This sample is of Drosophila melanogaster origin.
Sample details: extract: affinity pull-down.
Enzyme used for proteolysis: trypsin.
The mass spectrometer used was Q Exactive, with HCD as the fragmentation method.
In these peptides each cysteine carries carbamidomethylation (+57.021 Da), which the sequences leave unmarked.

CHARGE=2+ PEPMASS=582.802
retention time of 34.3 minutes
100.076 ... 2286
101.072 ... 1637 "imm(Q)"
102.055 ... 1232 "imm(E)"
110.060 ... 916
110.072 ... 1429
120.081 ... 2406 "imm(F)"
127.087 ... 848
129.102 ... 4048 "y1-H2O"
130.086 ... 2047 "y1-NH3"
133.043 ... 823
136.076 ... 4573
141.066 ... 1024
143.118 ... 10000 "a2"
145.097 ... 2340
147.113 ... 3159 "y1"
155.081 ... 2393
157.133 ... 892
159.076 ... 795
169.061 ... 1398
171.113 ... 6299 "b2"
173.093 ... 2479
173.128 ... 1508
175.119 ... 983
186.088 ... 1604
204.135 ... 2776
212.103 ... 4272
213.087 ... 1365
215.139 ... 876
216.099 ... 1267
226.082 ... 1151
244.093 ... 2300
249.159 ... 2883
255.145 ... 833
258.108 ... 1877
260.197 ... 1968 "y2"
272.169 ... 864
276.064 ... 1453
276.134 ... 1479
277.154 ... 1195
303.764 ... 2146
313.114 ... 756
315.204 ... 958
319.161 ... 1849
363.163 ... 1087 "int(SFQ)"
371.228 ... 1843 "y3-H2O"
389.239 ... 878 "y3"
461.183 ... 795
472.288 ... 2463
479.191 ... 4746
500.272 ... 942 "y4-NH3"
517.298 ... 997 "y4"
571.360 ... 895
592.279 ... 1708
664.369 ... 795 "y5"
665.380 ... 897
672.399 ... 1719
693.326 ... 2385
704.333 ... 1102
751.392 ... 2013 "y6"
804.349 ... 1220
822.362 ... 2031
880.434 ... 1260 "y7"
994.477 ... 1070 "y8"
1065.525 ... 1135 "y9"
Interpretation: VANESFQELK
Conf.: probable, 90%
Next best: none
PTMs: none | Elemental formula: C51H81N13O18 | Theoretical neutral mass: 1163.5823 Da | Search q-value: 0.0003 | Order not shown by the fragments: none